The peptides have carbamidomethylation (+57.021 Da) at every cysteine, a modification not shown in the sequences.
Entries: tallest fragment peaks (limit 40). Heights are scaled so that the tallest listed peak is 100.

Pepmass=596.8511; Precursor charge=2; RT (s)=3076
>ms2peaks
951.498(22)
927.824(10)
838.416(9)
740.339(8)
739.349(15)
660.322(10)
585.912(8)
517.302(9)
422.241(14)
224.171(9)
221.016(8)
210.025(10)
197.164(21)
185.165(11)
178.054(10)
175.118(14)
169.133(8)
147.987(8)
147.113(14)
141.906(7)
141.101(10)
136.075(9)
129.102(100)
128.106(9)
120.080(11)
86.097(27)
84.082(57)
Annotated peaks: y1 = 147.11, y7 = 739.35, y8 = 838.42, y9 = 951.50, b2-H2O = 224.17, L/I immonium = 86.10, F immonium = 120.08
Assignment: KLIVTSEGAFK (confidence 0.99)
Mods: none | Formula: C55H93N13O16 | Mass error: +1.1 ppm | Bond coverage: 4 of 10 | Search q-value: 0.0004 | Species: Streptococcus pneumoniae | Neutral mass: 1191.688 Da | Order not shown by the fragments: K1-L2, T5-F10

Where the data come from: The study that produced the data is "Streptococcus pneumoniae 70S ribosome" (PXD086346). Organism: Streptococcus pneumoniae TIGR4. Proteins were cut into peptides with trypsin. Recorded on Q Exactive HF.